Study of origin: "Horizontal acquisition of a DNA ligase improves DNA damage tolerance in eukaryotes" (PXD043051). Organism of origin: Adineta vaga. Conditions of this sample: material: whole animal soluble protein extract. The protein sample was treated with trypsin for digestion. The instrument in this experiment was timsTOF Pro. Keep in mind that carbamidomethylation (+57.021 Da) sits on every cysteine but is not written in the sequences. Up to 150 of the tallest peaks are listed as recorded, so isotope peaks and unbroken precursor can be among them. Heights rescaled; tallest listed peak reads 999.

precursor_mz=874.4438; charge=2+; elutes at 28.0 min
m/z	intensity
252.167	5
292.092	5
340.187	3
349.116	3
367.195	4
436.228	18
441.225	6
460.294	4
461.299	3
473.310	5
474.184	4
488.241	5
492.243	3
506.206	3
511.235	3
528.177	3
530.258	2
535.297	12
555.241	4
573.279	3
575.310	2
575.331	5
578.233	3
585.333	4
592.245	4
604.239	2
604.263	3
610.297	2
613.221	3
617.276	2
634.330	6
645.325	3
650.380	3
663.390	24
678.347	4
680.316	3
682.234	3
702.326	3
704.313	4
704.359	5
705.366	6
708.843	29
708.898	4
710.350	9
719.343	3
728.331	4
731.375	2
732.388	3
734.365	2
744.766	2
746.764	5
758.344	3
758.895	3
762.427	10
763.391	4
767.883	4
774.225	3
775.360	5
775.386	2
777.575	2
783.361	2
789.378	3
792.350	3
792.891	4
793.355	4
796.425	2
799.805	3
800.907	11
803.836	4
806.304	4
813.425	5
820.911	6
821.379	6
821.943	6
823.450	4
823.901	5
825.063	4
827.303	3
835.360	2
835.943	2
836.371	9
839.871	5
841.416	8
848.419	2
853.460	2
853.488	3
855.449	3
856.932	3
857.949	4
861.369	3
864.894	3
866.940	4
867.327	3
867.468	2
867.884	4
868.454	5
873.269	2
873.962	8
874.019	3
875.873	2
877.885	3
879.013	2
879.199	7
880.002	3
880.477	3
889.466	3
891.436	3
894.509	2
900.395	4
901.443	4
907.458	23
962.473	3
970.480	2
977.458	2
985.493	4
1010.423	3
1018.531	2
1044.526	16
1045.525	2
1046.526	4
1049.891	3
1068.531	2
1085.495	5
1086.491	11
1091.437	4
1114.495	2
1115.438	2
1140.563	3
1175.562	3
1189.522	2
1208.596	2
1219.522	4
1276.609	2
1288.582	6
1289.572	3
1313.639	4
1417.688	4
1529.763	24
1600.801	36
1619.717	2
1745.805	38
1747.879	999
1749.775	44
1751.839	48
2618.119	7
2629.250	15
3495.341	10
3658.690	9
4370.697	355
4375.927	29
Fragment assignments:
ion	m/z
y3	436.228
y4	535.297
y5	663.390
y7	907.458
y8	1044.526
y10	1288.582
y11^2	708.843
y12	1529.763
y13	1600.801
y13^2	800.907
b4	460.294
b6	704.359
b7	841.416
b9	1085.495
a7	813.425
prec	1747.879
y8+i	1045.525
Call: FALKDEHEDKVNFR, fairly high, 90%
PTMs: none
Formula: C78H118N22O24
Monoisotopic mass: 1746.8689 Da
Stretches of unproven order: D5-E6, E8-D9, N12-R14